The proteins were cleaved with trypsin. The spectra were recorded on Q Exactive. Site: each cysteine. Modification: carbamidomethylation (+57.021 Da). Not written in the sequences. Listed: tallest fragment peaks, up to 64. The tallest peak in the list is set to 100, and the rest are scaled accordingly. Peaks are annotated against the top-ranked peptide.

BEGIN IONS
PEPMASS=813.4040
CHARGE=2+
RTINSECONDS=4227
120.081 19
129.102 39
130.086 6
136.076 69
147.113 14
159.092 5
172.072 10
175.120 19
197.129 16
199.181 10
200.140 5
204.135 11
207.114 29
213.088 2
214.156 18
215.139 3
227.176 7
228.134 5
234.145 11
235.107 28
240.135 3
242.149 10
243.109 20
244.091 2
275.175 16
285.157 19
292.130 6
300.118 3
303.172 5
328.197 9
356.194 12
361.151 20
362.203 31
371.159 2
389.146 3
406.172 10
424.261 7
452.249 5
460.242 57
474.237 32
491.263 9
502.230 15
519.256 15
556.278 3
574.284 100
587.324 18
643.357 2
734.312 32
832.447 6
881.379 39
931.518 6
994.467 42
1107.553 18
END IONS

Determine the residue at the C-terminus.
Lysine, written K.

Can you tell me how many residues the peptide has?
A total of 15 residues.

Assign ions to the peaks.
y6 at 574.284 | Imm-Y at 136.076 | y9 at 994.467 | y1-H2O at 129.102 | y8 at 881.379 | y7 at 734.312 | y4 at 362.203 | a2 at 207.114 | b2 at 235.107 | int(AGN) at 243.109 | Imm-F at 120.081 | int(GNL) at 285.157 | y10 at 1107.553 | y3 at 275.175 | b5 at 519.256 | b5-NH3 at 502.230 | y1 at 147.113 | int(AGNL) at 356.194 | y2 at 204.135 | int(GN) at 172.072 | b4 at 406.172 | int(LI-CO) at 199.181 | a5 at 491.263 | int(LI) at 227.176 | b3 at 292.130 | y1-NH3 at 130.086 | int(NL-CO) at 200.140 | int(NL) at 228.134 | y6-H2O at 556.278 | b4-NH3 at 389.146 | int(PDS) at 300.118 | int(PD) at 213.088 | int(PDSA) at 371.159

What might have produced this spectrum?
YAGNLIIFCPDSAGK (99%)